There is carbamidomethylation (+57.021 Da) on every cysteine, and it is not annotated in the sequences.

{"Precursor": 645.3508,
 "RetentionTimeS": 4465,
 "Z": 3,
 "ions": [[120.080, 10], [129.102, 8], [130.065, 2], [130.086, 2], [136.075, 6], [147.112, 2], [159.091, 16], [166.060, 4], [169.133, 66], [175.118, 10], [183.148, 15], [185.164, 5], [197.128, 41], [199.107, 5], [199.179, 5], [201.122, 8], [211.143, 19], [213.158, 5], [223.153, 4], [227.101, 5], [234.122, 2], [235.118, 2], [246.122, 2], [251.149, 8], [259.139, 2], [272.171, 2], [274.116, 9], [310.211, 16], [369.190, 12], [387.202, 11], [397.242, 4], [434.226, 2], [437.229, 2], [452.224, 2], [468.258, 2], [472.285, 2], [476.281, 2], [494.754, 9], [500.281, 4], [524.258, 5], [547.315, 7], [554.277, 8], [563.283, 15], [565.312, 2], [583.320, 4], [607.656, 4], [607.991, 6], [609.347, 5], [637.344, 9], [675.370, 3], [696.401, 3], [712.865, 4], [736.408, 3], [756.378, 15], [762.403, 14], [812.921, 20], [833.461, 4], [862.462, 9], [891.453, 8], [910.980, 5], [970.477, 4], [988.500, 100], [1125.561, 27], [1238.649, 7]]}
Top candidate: IPVLSWIHPESQATVTR (0.99)
Mods: none | Formula: C88H140N24O25 | Calculated mass: 1933.0421 Da | Precursor mass error: -6.0 ppm | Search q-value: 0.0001 | Taxon: Mus musculus | Neutral mass: 1933.031 Da | Order taken from the database: T14-T16
Fragment annotation: 159.09: Imm-W | 169.13: internal PV-CO | 175.12: y1 | 183.15: a2 | 185.16: internal VL-CO | 197.13: internal PV | 199.11: internal PE-CO | 201.12: internal LS | 211.14: b2 | 213.16: internal VL | 223.15: internal IH-CO | 227.10: internal PE | 235.12: internal HP | 246.12: internal SW-CO | 251.15: internal IH | 259.14: y2-NH3 | 274.12: internal SW | 310.21: b3 | 369.19: internal LSW-H2O | 387.20: internal LSW | 397.24: internal PVLS | 437.23: y8-H2O^2 | 476.28: y4 | 494.75: y9^2 | 500.28: internal LSWI | 524.26: internal SWIH | 547.32: y5 | 554.28: y10-H2O^2 | 563.28: y10^2 | 583.32: internal PVLSW | 607.66: y16^3 | 607.99: y16^3 iso1 | 675.37: y6 | 696.40: b6 | 712.87: y12^2 | 756.38: y13^2 | 762.40: y7 | 812.92: y14^2 | 862.46: y15^2 | 891.45: y8 | 910.98: y16^2 | 970.48: y9-H2O | 988.50: y9 | 1125.56: y10 | 1238.65: y11

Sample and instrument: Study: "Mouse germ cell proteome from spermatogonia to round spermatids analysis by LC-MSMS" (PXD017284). Sample species: Mus musculus. Sample details: material: male germ cells; fraction: fraction 5. Cleavage enzyme: trypsin. Spectra were recorded on Q Exactive HF using HCD fragmentation.